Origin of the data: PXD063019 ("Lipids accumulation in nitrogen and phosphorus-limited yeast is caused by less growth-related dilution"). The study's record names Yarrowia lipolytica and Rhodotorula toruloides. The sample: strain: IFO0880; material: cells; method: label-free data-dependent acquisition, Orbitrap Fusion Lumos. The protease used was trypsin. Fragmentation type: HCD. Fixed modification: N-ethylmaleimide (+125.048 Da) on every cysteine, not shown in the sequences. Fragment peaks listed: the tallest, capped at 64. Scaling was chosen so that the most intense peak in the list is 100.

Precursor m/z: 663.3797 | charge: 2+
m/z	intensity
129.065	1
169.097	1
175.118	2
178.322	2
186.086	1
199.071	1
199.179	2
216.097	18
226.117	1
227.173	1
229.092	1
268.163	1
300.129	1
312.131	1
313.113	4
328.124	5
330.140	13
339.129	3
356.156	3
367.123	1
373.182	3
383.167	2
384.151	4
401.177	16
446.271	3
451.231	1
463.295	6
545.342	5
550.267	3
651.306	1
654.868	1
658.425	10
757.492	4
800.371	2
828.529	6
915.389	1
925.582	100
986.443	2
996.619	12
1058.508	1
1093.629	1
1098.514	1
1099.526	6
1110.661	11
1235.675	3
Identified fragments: y1 +R at 175.118, y4 +TVA at 446.271, y5 +V at 545.342, y6 +I at 658.425, y7 +V at 757.492, y8 +A at 828.529, y9 +P at 925.582, y9 2+ at 463.295, y10 +A at 996.619, y11 +N at 1110.661, b2 +TN at 216.097, b3 +N at 330.140, b4 +A at 401.177, y11-NH3 at 1093.629, b2-NH3 at 199.071, b3-H2O at 312.131, b3-NH3 at 313.113, b4-H2O at 383.167, b4-NH3 at 384.151, b7-NH3 at 651.306, a4 at 373.182, precursor-NH3 2+ at 654.868, int AP at 169.097, int NA at 186.086, int NN at 229.092, int NNA at 300.129
Top candidate: TNNAPAVIVTVAR, probability 99%
Mods: none
Chemical formula: C57H100N18O18
Calculated mass: 1324.7463 Da
Matched intensity: 85%
Precursor neutral mass: 1324.745 Da
Order not shown by the fragments: T1-N2, T10-A12